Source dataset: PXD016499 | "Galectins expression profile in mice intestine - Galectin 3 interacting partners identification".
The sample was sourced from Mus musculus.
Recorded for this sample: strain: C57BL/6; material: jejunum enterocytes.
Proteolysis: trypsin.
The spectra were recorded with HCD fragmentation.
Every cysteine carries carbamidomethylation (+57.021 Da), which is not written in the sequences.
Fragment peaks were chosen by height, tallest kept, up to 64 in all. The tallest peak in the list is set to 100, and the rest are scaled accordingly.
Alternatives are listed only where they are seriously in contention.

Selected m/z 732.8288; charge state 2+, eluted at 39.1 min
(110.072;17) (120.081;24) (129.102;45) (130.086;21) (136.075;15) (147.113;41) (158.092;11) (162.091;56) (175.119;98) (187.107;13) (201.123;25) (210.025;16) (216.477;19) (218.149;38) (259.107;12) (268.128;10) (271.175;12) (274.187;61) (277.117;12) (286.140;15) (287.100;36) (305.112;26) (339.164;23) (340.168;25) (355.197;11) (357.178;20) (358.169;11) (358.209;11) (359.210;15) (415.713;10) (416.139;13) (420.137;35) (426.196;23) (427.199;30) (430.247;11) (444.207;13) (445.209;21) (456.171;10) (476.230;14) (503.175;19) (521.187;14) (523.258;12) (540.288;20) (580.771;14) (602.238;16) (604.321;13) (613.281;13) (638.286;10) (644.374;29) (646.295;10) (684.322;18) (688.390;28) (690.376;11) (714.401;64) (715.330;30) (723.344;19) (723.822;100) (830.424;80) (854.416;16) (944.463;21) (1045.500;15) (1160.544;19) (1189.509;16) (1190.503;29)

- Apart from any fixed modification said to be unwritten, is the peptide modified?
  Yes. Modification entry: acetylation on the N-terminus.

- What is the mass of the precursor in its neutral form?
  Result 1463.643 Da; calc: (m/z − 1.00728) × 2.

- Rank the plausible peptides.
  * (ac)-FDDTNPEKEEAK (confidence 90%)

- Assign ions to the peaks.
  y1 = 147.11, y2 = 218.15, y4 = 476.23, y5 = 604.32, y7 = 830.42, y7²⁺ = 415.71, y8 = 944.46, y9 = 1045.50, y9²⁺ = 523.26, y10 = 1160.54, y10²⁺ = 580.77, y11²⁺ = 638.29, b2 = 305.11, b3 = 420.14, b4 = 521.19, y1-H2O = 129.10, y1-NH3 = 130.09, y2-NH3 = 201.12, b2-H2O = 287.10, b4-H2O = 503.18, a1 = 162.09, a2 = 277.12, p-H2O²⁺ = 723.82, int PEK = 355.20, int PEKEE = 613.28, Imm-F = 120.08

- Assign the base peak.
  That peak, m/z 723.822, is p-H2O²⁺: the whole peptide after loss of water.

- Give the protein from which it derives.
  Glutamine--tRNA ligase (Qars1, Q8BML9), residues 302 to 313.

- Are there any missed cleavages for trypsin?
  The enzyme failed to cut after K8, giving a count of 1.

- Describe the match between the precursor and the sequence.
  Calc. m/z 732.8281, error +1.0 ppm.